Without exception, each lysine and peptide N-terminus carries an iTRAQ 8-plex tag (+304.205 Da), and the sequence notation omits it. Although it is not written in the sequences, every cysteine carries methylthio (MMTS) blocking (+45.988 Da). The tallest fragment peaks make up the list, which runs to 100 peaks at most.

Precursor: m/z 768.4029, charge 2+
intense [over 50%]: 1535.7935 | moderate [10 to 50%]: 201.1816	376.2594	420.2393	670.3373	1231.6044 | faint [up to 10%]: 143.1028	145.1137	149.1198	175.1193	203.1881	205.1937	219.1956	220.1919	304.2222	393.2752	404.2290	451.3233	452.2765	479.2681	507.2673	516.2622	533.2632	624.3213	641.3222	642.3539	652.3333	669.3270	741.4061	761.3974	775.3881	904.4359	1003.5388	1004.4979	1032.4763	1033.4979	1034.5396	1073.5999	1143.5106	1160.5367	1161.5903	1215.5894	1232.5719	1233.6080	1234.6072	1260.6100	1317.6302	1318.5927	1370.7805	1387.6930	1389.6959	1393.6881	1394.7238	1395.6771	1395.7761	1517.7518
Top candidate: AQQELEEQTR (confidence 90%)
Modified residues: only the fixed ones
Formula: C56[13C]7H106N19[15N]O24
Precursor mass error: +1.2 ppm
Matched intensity: 40%
From protein: Moesin (MSN, P26038)
Protein positions: 361-370
Organism: Homo sapiens
Neutral mass: 1534.791 Da
Order not shown by the fragments: L5-E6
Identified fragments: y1 at 175.1193, y3 at 404.2290, y4 at 533.2632, b4 at 761.3974, y6 at 775.3881, y7 at 904.4359, b6 at 1003.5388, y8 at 1032.4763, y9-NH3 at 1143.5106, y9 at 1160.5367, b8 at 1260.6100, p at 1535.7935

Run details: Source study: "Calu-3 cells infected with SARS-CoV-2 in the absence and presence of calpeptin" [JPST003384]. The biological material was derived from Homo sapiens. Sample conditions: strain: Calu-3; material: cells. Proteins were proteolysed with trypsin. Instrument = TripleTOF 5600.